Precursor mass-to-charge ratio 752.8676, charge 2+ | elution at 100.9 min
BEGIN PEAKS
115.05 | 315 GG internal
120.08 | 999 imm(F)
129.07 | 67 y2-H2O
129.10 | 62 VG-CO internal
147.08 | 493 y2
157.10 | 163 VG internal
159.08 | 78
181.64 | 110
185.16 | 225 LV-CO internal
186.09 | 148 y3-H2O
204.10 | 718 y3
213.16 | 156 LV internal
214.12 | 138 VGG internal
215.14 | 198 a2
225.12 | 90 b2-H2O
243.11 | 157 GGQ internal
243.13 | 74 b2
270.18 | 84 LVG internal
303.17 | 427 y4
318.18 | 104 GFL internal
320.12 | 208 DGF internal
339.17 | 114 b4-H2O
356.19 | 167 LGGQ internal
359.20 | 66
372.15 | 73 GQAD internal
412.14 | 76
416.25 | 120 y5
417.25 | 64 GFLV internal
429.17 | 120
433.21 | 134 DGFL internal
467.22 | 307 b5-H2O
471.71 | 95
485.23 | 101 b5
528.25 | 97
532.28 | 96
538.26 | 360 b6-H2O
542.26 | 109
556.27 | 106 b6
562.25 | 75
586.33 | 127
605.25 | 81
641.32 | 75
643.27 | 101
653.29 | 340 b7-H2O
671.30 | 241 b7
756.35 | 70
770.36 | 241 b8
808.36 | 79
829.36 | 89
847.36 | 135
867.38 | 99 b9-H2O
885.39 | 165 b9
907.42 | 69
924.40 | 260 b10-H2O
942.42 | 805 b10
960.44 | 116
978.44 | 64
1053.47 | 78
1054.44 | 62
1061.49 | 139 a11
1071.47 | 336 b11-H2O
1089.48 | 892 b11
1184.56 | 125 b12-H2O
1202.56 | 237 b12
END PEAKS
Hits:
- ELGGQADVDGFLVGGA, 99%
Mods: none
Molecular formula: C65H101N17O24
Theoretical neutral mass: 1503.7205 Da
Precursor error: +0.1 ppm
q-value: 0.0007
Protein: Triosephosphate isomerase, cytosolic (CTIMC, P48491)
Residues: 220-235
Taxon: Arabidopsis thaliana
Precursor neutral mass: 1503.721 Da
Residues whose order the peaks leave open: E1-L2, G3-Q5, G15-A16

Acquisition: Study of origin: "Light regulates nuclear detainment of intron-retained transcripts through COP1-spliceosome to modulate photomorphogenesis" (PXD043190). The sample under study is from Arabidopsis thaliana. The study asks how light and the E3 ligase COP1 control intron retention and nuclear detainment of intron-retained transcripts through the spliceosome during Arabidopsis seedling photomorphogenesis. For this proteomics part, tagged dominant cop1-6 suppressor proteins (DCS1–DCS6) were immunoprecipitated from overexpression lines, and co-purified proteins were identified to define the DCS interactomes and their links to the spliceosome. Recorded for this sample: genotype: DCS2 overexpression (YFP tag); treatment: immunoprecipitation bait DCS2 (YFP tag). Peptides were produced with trypsin as the protease. Peptides were fragmented with HCD and the spectra were recorded on Orbitrap Fusion.